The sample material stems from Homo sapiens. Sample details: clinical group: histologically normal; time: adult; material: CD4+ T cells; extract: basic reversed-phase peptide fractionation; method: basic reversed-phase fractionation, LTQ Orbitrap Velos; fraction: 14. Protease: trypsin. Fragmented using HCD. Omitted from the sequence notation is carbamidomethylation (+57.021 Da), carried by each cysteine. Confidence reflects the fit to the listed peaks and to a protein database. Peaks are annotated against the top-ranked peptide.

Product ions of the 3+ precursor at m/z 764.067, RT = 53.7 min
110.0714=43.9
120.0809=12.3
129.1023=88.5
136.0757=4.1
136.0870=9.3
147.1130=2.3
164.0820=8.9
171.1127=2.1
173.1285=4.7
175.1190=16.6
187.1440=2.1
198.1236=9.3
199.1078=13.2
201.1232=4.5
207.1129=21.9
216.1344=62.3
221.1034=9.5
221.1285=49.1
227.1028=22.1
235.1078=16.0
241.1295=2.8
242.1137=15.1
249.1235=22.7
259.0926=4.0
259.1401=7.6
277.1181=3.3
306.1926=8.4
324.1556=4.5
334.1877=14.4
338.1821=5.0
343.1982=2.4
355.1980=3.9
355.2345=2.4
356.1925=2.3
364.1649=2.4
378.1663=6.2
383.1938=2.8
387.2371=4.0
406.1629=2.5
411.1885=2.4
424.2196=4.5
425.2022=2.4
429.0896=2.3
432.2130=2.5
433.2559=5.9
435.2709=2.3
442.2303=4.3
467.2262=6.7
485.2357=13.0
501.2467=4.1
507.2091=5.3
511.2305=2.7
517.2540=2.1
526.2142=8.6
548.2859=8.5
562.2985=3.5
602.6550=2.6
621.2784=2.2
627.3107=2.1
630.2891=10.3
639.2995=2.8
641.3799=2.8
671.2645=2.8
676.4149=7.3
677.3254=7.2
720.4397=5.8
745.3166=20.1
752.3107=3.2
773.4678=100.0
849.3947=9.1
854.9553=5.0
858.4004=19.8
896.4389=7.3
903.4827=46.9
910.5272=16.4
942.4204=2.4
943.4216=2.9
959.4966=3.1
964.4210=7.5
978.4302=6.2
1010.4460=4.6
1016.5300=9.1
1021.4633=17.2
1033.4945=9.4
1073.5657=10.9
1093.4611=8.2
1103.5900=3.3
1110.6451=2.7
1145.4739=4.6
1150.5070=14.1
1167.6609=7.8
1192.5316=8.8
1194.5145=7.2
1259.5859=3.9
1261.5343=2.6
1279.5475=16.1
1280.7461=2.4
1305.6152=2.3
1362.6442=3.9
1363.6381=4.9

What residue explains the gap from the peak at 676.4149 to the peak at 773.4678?
The match is proline (P): gap 97.0529, residue mass 97.0528.

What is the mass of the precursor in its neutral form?
Evaluating 3 × (m/z − 1.00728) gives 2289.179 Da.

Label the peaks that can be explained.
y1 +R = 175.1190; y3 +LF = 435.2709; y6 +GAL = 676.4149; y7 +P = 773.4678; y7²⁺ = 387.2371; y8 +H = 910.5272; y10 +SL = 1110.6451; y11 +G = 1167.6609; y12 +L = 1280.7461; y16²⁺ = 854.9553; y17²⁺ +P = 903.4827; y19²⁺ +PE = 1016.5300; b2 +(+43.01)-SK = 259.1401; b3 +P = 356.1925; b4 +E = 485.2357; b9 = 1010.4460; y18-NH3²⁺ = 959.4966; b2-H2O = 241.1295; b2-NH3 = 242.1137; b3-H2O = 338.1821; b4-H2O = 467.2262; b13-H2O = 1362.6442; b13-NH3 = 1363.6381; PEP internal = 324.1556; KPE internal = 355.1980; GALL internal = 355.2345; EPPS internal = 411.1885; PPSED internal = 526.2142; PPSEDL internal = 639.2995; imm(H) = 110.0714; imm(F) = 120.0809

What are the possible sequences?
(+43.01)-SKPEPPSEDLGSLHPGALLFR
Est. probability: 99%